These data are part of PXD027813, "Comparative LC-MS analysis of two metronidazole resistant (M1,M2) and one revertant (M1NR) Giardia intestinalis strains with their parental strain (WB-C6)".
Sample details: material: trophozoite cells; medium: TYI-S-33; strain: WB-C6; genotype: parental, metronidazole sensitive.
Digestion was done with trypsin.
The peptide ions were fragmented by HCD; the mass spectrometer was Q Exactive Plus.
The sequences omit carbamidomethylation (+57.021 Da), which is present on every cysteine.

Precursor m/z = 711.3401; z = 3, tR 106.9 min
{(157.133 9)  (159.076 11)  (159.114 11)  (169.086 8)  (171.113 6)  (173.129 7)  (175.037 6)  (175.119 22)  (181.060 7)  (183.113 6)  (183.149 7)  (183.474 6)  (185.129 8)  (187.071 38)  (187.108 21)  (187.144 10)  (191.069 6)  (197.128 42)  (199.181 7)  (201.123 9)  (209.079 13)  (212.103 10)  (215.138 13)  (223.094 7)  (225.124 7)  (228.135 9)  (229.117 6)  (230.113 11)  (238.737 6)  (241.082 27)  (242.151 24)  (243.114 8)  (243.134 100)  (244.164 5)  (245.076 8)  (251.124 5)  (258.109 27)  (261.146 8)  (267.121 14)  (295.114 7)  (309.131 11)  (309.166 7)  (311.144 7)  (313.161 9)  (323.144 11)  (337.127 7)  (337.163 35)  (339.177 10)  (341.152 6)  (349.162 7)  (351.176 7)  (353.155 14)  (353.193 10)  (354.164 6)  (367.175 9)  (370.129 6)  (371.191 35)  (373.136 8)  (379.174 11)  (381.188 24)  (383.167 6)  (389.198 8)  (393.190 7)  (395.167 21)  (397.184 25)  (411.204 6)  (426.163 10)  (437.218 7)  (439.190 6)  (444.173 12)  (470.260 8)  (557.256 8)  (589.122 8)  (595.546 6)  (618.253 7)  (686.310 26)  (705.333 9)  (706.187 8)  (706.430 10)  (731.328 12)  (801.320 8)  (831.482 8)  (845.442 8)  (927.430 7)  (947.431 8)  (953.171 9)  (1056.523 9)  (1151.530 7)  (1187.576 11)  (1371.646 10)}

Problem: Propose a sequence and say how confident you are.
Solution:
* ADEGALEDVLDKDMQIQEL (prob. 0.99)

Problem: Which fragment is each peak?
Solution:
a2: 159.076
b2: 187.071
internal-GAL: 242.151
y2-18: 243.134
internal-EGA: 258.109
y2: 261.146
y3-18: 371.191
b4: 373.136
y3: 389.198
b5-18: 426.163
b5: 444.173
b6: 557.256
b7: 686.310
parent-18^3: 705.333
b8: 801.320
b17-18^2: 927.430
b13: 1371.646

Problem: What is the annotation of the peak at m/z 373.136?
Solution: Ion b4 is the peak at m/z 373.136: the first 4 residues (ADEG), charge 1+.